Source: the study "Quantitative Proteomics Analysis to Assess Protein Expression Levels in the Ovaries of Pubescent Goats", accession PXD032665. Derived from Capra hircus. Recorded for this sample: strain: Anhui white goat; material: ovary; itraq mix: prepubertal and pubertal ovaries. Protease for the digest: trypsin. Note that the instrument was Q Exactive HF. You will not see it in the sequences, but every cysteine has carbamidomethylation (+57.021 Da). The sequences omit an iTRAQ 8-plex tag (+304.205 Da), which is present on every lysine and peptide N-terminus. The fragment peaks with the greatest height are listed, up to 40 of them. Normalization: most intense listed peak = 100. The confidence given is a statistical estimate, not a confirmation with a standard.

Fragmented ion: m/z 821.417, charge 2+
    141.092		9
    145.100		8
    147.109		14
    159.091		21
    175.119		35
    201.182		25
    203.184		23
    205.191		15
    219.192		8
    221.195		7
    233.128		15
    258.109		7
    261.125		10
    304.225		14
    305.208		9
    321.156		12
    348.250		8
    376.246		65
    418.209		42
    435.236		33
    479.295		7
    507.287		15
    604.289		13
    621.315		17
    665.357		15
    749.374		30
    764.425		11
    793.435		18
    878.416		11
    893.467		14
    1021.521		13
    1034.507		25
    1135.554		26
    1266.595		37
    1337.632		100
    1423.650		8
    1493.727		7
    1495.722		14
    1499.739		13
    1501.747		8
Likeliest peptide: AMTGVEQWPYR
ID confidence: almost certain, 99%
Lower-ranked matches: none in contention
Elemental formula: C67[13C]7H112N19[15N]O20S; Monoisotopic mass: 1640.8288 Da; Share of listed intensity explained: 61%; Bond coverage: 9 of 10; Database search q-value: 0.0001
Labelled peaks:
    141.092		9 <n/a>
    145.100		8 <n/a>
    147.109		14 <n/a>
    159.091		21 <imm. W>
    175.119		35 <y1>
    201.182		25 <n/a>
    203.184		23 <n/a>
    205.191		15 <n/a>
    219.192		8 <n/a>
    221.195		7 <n/a>
    233.128		15 <int. PY-CO>
    258.109		7 <int. EQ>
    261.125		10 <int. PY>
    304.225		14 <n/a>
    305.208		9 <n/a>
    321.156		12 <y2-NH3>
    348.250		8 <n/a>
    376.246		65 <b1>
    418.209		42 <y3-NH3>
    435.236		33 <y3>
    479.295		7 <a2>
    507.287		15 <b2>
    604.289		13 <y4-NH3>
    621.315		17 <y4>
    665.357		15 <b4>
    749.374		30 <y5>
    764.425		11 <b5>
    793.435		18 <n/a>
    878.416		11 <y6>
    893.467		14 <b6>
    1021.521		13 <b7>
    1034.507		25 <y8>
    1135.554		26 <y9>
    1266.595		37 <y10>
    1337.632		100 <n/a>
    1423.650		8 <n/a>
    1493.727		7 <n/a>
    1495.722		14 <n/a>
    1499.739		13 <n/a>
    1501.747		8 <n/a>